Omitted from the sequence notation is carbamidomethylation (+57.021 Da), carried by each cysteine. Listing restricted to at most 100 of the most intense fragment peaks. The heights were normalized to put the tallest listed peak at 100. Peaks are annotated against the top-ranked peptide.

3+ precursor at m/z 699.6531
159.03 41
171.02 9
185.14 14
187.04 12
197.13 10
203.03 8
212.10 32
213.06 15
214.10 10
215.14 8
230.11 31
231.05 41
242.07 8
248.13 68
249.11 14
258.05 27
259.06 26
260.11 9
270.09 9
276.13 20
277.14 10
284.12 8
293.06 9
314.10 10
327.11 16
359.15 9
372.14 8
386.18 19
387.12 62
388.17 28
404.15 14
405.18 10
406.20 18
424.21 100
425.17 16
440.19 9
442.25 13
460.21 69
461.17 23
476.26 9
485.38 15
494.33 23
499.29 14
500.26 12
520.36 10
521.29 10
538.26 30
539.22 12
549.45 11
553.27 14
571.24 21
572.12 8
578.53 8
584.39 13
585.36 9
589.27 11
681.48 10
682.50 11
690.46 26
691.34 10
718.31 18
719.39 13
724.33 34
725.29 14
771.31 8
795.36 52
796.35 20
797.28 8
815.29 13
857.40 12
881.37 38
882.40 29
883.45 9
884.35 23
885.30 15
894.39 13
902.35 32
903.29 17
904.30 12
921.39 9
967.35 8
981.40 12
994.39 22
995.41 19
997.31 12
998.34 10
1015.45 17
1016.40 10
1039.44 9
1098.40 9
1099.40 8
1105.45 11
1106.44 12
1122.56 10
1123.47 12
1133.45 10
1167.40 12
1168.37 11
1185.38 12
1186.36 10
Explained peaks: 212.10 -> y(2) +GK[+8.0142], 327.11 -> y(3) +D, 424.21 -> y(4) +P, 538.26 -> y(5) +N, 724.33 -> y(6) +W, 795.36 -> y(7) +A, 894.39 -> y(8) +V, 981.40 -> y(9) +S, 571.24 -> b(5), 815.29 -> b(7) +ED, 902.35 -> b(8) +S, 1015.45 -> b(9) +L, 884.35 -> b(8)-H2O, 1098.40 -> b(10)-H2O, 406.20 -> y(4)-H2O or a(4), 159.03 -> immonium W, 425.17 -> y(4) isotope, 539.22 -> y(5) isotope, 572.12 -> b(5) isotope, 725.29 -> y(6) isotope, 796.35 -> y(7) isotope, 903.29 -> b(8) isotope, 1016.40 -> b(9) isotope
Sequences that fit:
1. MSQSHEDSLTSVAWNPDGK[+8.0142], 99%
Molecular formula: C81[13C]6H133N23[15N]2O33S
Calculated monoisotopic mass: 2095.9360 Da
Error: +0.7 ppm
Intensity explained: 32%
Precursor neutral mass: 2095.937 Da
Order not shown by the fragments: M1-H5, E6-D7, G18-K19

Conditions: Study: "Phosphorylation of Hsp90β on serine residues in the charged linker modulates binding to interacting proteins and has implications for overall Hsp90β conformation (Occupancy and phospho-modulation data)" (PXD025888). Organism of origin: Homo sapiens. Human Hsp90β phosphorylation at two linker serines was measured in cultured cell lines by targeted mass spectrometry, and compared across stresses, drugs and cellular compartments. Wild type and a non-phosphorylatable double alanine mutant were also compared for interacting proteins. Instrument used: Orbitrap Fusion. Fragment masses are of low resolution, good to about 0.5 m/z.